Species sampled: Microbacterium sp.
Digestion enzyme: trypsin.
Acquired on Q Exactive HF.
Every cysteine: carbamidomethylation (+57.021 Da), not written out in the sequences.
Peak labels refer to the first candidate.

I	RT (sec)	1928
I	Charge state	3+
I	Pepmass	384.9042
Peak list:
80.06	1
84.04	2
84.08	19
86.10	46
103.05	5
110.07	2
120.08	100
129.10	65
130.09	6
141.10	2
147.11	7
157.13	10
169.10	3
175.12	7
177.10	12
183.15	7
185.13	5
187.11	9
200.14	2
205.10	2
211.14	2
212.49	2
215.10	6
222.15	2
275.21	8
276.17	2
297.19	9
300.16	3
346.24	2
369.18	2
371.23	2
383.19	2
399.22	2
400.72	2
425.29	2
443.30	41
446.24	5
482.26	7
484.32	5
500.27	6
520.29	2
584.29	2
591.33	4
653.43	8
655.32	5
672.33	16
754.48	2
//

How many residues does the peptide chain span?
11 amino acid residues.

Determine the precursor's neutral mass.
Evaluating 3 × (m/z − 1.00728) gives 1151.691 Da.

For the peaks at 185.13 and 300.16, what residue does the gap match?
The interval measures 115.03 and matches aspartate (D), residue mass 115.03.

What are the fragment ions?
84.08 immonium K-NH3
86.10 immonium L/I
129.10 y1-H2O
130.09 y1-NH3
147.11 y1
157.13 a2
185.13 b2
222.15 y4++
275.21 y2
297.19 int PAK
300.16 b3
346.24 y3
399.22 b4
443.30 y4
482.26 b5-H2O
500.27 b5
653.43 y6
754.48 y7

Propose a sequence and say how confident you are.
LADVTPIPAKK, probability 99%

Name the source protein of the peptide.
dTDP-4-dehydrorhamnose reductase (PWF71_10785, A0AAJ5V945, Microbacterium maritypicum), residues 178 to 188 (other genes whose proteins hold it: 1).

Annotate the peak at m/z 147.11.
For m/z 147.11, the assignment is y1: the last residue (K), charge 1+.